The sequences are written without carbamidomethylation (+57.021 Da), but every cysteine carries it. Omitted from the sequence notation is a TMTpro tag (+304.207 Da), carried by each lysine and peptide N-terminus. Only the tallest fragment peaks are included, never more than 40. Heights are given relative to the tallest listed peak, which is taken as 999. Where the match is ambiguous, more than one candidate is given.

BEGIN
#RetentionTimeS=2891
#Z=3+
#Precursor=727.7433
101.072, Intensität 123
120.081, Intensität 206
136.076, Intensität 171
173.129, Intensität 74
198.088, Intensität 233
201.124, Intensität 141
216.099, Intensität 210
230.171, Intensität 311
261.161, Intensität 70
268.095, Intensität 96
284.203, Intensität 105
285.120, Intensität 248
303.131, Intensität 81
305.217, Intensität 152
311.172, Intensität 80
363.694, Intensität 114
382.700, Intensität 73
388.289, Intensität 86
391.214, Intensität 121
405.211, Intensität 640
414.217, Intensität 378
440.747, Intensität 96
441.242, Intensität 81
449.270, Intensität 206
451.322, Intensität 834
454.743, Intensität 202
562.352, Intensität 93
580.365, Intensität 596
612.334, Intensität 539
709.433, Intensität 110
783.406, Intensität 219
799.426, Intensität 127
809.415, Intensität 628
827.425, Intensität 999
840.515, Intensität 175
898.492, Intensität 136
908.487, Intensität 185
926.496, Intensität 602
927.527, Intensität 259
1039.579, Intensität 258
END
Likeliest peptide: GSYNTVLSQSLFEK
Confidence: 99%
Chemical formula: C86[13C]14H159N19[15N]4O30
Theoretical neutral mass: 2180.1974 Da
Error: +4.9 ppm
Backbone bonds with an ion: 8 of 13
Protein's organism: Mus musculus
Marked peaks: y1+ +K at 451.32, y2+ +E at 580.37, y4+ +LF at 840.52, b2+ +GS at 449.27, b3+ +Y at 612.33, b5+ +NT at 827.43, b6+ +V at 926.50, b7+ +L at 1039.58, y2-H2O+ at 562.35, b5-H2O+ at 809.42, b6-H2O+ at 908.49, a5+ at 799.43, internal-TV-CO at 173.13, internal-NT-H2O at 198.09, internal-TV at 201.12, internal-NT at 216.10, internal-LF at 261.16, internal-SQS-H2O at 285.12, internal-SQS at 303.13, imm. Q at 101.07, imm. F at 120.08, imm. Y at 136.08, tag ion at 305.22

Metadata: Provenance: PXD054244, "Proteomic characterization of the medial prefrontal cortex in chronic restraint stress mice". Sample source (organism): Mus musculus. Recorded for this sample: material: medial prefrontal cortex. Peptides were produced with trypsin as the protease. The data come from Orbitrap Fusion Lumos.